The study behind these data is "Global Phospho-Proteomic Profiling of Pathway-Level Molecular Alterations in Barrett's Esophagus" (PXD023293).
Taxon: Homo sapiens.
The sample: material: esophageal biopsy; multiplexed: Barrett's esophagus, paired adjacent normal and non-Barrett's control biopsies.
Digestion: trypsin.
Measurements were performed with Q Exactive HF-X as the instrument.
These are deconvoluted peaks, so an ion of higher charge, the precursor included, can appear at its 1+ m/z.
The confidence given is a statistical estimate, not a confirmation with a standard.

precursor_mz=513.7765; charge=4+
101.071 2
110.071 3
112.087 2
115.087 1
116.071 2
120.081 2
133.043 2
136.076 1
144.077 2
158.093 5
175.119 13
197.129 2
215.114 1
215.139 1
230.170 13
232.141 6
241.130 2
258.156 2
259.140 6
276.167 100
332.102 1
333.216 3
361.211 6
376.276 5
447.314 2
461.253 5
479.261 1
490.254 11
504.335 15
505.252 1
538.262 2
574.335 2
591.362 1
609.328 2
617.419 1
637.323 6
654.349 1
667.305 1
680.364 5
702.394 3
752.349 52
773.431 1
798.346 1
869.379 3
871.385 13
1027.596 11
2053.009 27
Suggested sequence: EIVHLQAGQC(cam)GNQIGAK(tmt)
Confidence: tentative, 45%
Other contenders: EIVHIQAGQC(cam)GNQIGAK(tmt) [tentative, 45%]
The sequence fits with Ile and with Leu.
Neutral mass: 2051.077 Da
Labelled peaks, assuming the first:
504.335  y3
230.170  whole tag
376.276  y1
461.253  b4-18
702.394  b6-18
110.071  imm(H)
101.071  imm(Q)
133.043  imm(C(cam))
574.335  b5-18
447.314  y2
617.419  y4
215.139  a2
479.261  b4
773.431  b7-18